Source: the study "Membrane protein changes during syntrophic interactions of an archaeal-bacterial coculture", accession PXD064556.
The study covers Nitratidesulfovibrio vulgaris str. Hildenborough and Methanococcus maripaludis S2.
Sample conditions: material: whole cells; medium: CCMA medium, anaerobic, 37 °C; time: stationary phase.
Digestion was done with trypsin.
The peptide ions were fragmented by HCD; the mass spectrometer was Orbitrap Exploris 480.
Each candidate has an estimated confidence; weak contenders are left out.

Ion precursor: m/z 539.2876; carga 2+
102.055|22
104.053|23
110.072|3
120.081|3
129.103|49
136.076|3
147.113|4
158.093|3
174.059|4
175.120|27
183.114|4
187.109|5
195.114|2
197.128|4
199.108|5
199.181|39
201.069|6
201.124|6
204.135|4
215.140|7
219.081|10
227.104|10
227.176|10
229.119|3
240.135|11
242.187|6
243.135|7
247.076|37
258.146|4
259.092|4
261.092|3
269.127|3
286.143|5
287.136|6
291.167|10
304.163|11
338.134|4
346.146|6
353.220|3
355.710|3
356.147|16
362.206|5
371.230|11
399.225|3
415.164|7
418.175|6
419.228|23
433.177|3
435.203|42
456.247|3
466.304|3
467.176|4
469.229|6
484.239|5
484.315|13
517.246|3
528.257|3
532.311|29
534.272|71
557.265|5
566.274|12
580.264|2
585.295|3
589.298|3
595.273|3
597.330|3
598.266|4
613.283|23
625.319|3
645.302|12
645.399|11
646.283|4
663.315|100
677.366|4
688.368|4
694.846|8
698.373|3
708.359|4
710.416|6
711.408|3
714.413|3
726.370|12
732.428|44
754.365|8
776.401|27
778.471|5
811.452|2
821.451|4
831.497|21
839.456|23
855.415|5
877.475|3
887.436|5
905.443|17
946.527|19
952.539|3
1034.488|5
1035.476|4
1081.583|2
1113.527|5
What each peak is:
- 147.113: y(1) +K
- 204.135: y(2) +G
- 291.167: y(3) +S
- 362.206: y(4) +A
- 419.228: y(5) +G
- 532.311: y(6) +I
- 645.399: y(7) +I
- 732.428: y(8) +S
- 831.497: y(9) +V
- 946.527: y(10) +D
- 247.076: b(2) +MD
- 346.146: b(3) +V
- 433.177: b(4) +S
- 129.103: y(1)-H2O
- 187.109: y(2)-NH3
- 258.146: y(6)-NH3^2
- 714.413: y(8)-H2O
- 415.164: b(4)-H2O
- 219.081: a(2)
- 371.230: int SIIG
- 104.053: imm. M
Best hit: MDVSIIGASGK (99%)
Calculated monoisotopic mass: 1076.5536 Da
Explained intensity: 31%
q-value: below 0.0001
Measured neutral mass: 1076.561 Da
Probable second peptide in the scan: IIKEPEEIEVMER [z=3] - y(1) 175.120, b(2) 227.176, y(2) 304.163, y(3) 435.203, b(4) 484.315, y(4) 534.272, y(5) 663.315, b(6) 710.416, y(6) 776.401, b(7) 839.456, y(7) 905.443, b(8) 952.539, y(8) 1034.488, b(9) 1081.583